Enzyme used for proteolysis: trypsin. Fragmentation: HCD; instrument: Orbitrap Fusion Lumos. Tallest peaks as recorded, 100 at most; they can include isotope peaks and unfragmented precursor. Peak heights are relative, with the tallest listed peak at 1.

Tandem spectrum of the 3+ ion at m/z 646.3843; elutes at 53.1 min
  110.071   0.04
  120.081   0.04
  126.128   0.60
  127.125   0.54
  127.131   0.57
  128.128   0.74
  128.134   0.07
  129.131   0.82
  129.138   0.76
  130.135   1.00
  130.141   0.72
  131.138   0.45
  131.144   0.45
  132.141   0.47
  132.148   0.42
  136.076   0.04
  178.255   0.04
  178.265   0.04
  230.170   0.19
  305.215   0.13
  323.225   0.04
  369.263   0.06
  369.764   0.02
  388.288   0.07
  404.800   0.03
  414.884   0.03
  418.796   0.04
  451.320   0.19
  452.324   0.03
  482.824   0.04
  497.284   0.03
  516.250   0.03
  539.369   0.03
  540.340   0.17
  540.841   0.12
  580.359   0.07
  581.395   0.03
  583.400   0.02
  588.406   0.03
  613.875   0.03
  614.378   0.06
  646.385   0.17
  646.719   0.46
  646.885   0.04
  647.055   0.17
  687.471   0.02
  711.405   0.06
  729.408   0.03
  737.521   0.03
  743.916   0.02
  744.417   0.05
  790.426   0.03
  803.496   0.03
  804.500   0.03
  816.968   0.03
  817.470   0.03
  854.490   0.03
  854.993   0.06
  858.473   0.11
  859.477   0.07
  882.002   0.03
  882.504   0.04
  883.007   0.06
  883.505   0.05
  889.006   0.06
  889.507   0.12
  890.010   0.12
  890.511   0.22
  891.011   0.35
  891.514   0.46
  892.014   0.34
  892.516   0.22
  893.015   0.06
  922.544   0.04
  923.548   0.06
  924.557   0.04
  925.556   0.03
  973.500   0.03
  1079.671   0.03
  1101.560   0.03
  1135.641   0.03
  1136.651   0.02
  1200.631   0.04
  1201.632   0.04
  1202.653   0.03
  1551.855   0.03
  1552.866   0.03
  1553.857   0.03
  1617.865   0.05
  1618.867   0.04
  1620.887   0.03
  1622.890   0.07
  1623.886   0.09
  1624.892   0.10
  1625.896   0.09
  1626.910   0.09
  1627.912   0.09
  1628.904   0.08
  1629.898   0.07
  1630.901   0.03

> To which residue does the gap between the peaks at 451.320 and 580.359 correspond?
A residue mass of 129.043, that of glutamate (E), matches the observed gap of 129.039.

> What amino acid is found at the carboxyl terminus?
K = lysine.

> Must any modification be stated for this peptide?
Yes. Mods: a TMTpro tag on the N-terminus, a TMTpro tag on K1 and a TMTpro tag on K8.

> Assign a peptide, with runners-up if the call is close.
* (+304.21)-K(+304.21)VQDFMEK(+304.21) - 99%

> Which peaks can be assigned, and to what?
130.135 reporter | 129.131 reporter | 129.138 reporter | 128.128 reporter | 130.141 reporter | 126.128 reporter | 127.131 reporter | 127.125 reporter | 132.141 reporter | 131.138 reporter | 131.144 reporter | 132.148 reporter | 451.320 y1 | 646.385 parent^3 | 540.340 b4^2 | 305.215 tag ion | 540.841 b4^2 isotope | 858.473 y4 | 859.477 y4 isotope | 128.134 reporter | 580.359 y2 | 711.405 y3 | 369.263 b1^2 | 1201.632 y7 isotope | 1200.631 y7 | 418.796 b2^2 | 120.081 imm F | 482.824 b3^2 | 737.521 b1 | 973.500 y5 | 1079.671 b4 | 1101.560 y6 | 613.875 b5^2 | 452.324 y1 isotope | 743.916 b7^2 | 369.764 b1^2 isotope

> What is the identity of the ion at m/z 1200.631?
m/z 1200.631 = y7; the last 7 residues (VQDFMEK), charge 1+.